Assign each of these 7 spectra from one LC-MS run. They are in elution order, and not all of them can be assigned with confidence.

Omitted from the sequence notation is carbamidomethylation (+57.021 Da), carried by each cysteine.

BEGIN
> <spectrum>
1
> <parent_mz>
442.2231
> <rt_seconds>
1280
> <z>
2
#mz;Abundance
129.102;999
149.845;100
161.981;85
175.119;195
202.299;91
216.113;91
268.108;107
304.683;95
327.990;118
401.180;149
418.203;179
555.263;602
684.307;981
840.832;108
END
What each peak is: {"175.119": "y1", "418.203": "y3", "555.263": "y4", "684.307": "y5", "401.180": "y3-NH3"}
What it could be:
- AKEHNER | 98%

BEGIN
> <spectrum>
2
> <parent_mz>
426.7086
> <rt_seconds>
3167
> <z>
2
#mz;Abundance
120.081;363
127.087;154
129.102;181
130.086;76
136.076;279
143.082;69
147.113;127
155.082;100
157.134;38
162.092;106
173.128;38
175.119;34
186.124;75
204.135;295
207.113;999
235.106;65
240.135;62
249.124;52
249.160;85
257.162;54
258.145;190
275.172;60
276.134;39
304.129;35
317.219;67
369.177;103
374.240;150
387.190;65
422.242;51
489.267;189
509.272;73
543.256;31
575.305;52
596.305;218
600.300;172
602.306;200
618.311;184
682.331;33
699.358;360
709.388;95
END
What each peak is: {"147.113": "y1", "204.135": "y2", "618.311": "y6", "235.106": "b2", "129.102": "y1-H2O", "130.086": "y1-NH3", "186.124": "y2-H2O", "600.300": "y6-H2O", "207.113": "a2", "120.081": "Imm-F"}
What it could be:
- SFADVEGK | 90%

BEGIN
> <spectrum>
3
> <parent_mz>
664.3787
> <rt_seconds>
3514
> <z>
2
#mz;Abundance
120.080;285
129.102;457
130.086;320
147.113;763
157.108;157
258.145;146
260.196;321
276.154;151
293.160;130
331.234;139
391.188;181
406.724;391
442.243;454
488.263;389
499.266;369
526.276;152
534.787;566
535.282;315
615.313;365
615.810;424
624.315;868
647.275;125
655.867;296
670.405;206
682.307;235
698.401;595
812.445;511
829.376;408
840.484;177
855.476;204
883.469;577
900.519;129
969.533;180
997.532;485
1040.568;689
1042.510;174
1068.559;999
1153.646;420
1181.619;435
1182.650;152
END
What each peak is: {"147.113": "y1", "260.196": "y2", "331.234": "y3", "840.484": "y8", "488.263": "b4", "698.401": "b6", "812.445": "b7", "406.724": "b7²⁺", "883.469": "b8", "442.243": "b8²⁺", "997.532": "b9", "499.266": "b9²⁺", "1068.559": "b10", "534.787": "b10²⁺", "129.102": "y1-H2O", "130.086": "y1-NH3", "526.276": "b10-NH3²⁺", "670.405": "a6", "969.533": "a9", "1040.568": "a10", "655.867": "precursor-NH3²⁺"}
What it could be:
- RPYAPINANAIK | 99%

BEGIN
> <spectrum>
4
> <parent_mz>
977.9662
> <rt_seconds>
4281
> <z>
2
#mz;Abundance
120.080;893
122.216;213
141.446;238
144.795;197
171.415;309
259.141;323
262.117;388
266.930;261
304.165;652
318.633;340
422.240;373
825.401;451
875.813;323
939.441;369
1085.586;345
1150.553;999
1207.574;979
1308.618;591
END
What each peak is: {"422.240": "y3", "825.401": "y7", "939.441": "y8", "1150.553": "y10", "1207.574": "y11", "1308.618": "y12", "304.165": "b3", "120.080": "Imm-F"}
What it could be:
- GVFAGTNTGPNNSNTTFQK | 90%

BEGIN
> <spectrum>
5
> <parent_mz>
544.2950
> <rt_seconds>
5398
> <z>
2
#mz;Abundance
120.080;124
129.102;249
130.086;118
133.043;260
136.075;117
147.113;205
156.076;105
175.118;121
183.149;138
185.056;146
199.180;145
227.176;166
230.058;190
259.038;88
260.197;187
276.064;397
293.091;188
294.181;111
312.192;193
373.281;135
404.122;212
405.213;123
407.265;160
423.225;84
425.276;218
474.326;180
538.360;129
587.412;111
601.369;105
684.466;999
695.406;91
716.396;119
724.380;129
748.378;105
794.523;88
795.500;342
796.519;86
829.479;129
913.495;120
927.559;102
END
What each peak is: {"147.113": "y1", "260.197": "y2", "373.281": "y3", "474.326": "y4", "587.412": "y5", "684.466": "y6", "927.559": "y8", "276.064": "b2", "404.122": "b3", "129.102": "y1-H2O", "130.086": "y1-NH3", "795.500": "y7-NH3", "133.043": "a1", "199.180": "LL-CO internal", "227.176": "LL internal", "294.181": "PLT-H2O internal", "312.192": "PLT internal", "425.276": "PLTL internal", "538.360": "PLTLL internal"}
What it could be:
- CDQPLTLLK | 99%

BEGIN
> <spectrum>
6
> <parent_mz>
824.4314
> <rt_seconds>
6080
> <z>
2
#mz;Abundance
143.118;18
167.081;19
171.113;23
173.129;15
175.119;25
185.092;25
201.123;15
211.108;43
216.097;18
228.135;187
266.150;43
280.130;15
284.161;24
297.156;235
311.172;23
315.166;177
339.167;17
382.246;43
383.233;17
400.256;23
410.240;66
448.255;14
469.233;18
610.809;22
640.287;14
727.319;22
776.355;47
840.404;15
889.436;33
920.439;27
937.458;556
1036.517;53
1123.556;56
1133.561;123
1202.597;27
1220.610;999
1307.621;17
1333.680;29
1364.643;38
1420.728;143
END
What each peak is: {"175.119": "y1", "640.287": "y5", "727.319": "y6", "840.404": "y7", "937.458": "y8", "469.233": "y8²⁺", "1036.517": "y9", "1123.556": "y10", "1220.610": "y11", "610.809": "y11²⁺", "1420.728": "y13", "228.135": "b2", "315.166": "b3", "920.439": "y8-NH3", "1202.597": "y11-H2O", "211.108": "b2-NH3", "297.156": "b3-H2O", "410.240": "b4-H2O", "167.081": "PS-H2O internal", "173.129": "SL-CO internal", "185.092": "PS internal", "201.123": "SL internal", "216.097": "QS internal", "266.150": "PSV-H2O internal", "284.161": "PSV internal"}
What it could be:
- VQSLPSVPLSCAAYR | 99%

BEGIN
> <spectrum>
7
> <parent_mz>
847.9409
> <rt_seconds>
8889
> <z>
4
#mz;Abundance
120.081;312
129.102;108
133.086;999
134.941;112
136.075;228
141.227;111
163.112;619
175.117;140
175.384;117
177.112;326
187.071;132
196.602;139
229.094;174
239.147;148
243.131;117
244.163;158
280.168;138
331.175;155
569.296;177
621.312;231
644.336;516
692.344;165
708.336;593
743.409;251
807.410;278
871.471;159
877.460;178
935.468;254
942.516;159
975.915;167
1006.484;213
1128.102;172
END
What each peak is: {"175.117": "y1", "621.312": "y5", "708.336": "y6", "807.410": "y7", "935.468": "y8", "1006.484": "y9", "569.296": "b5", "743.409": "y7-CH4SO", "871.471": "y8-CH4SO", "644.336": "y12-H2O²⁺"}
What it could be:
- LKDPDPDPNPGVINNVLATIGELAQVSGLEM[Oxidation]R | 60%

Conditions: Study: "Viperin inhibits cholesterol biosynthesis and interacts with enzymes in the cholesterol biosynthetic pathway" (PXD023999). Sample species: Homo sapiens. HEK293T lysates immunoprecipitated with anti-FLAG M2 magnetic beads; on-bead reduction, chloroacetamide alkylation and trypsin digestion; C18 desalting; nano-LC on a 50 cm PepMap C18 column over 180 min; Orbitrap Fusion, data-dependent CID, Top speed. Sample details: strain: HEK293T; material: cells; genotype: 3x-FLAG-viperin overexpression; treatment: anti-FLAG pull-down; extract: anti-FLAG immunoprecipitation. Proteins were subjected to digestion with trypsin. Instrument = Orbitrap Fusion; fragmentation = HCD.